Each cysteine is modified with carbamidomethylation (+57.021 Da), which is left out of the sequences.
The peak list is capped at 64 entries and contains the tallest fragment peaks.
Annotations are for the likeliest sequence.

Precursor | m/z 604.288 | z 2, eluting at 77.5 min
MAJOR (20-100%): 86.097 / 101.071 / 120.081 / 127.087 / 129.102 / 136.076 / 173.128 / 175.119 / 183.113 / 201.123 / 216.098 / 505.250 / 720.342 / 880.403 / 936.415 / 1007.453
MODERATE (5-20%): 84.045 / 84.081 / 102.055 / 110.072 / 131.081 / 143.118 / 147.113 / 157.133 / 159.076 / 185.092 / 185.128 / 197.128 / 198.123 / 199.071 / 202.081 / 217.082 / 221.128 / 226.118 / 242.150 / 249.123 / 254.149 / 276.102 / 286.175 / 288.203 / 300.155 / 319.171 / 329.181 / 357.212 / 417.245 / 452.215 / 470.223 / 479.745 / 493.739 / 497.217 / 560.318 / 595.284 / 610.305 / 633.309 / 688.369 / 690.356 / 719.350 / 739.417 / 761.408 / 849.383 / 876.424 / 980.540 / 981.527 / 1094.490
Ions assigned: y1 +R at 175.119 | y3 +GS at 319.171 | y4 +W at 505.250 | y5 +Q at 633.309 | y6 +S at 720.342 | y7 +E at 849.383 | y8 +S at 936.415 | y9 +A at 1007.453 | y10 +S at 1094.490 | b2 +LS at 201.123 | b2-H2O at 183.113 | b3-H2O at 254.149 | b5-H2O at 470.223 | a2 at 173.128 | precursor-H2O 2+ at 595.284 | SA-CO internal at 131.081 | SA internal at 159.076 | SE-H2O internal at 199.071 | SQ internal at 216.098 | SE internal at 217.082 | immonium E-H2O at 84.045 | immonium L/I at 86.097 | immonium Q at 101.071 | immonium E at 102.055
Candidate: LSASESQWGSR
Confidence in the match: 99%
Mods: none
Theoretical neutral mass: 1206.5629 Da
Matched intensity: 54%
Cleavages seen: 9 of 10
Neutral mass: 1206.561 Da
Residues whose order the peaks leave open: G9-S10

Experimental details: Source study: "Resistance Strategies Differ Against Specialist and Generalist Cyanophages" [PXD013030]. The sample: organism: Synechococcus; treatment: cyanophage infection. Proteins were subjected to digestion with trypsin. Instrument = Q Exactive; fragmentation = HCD.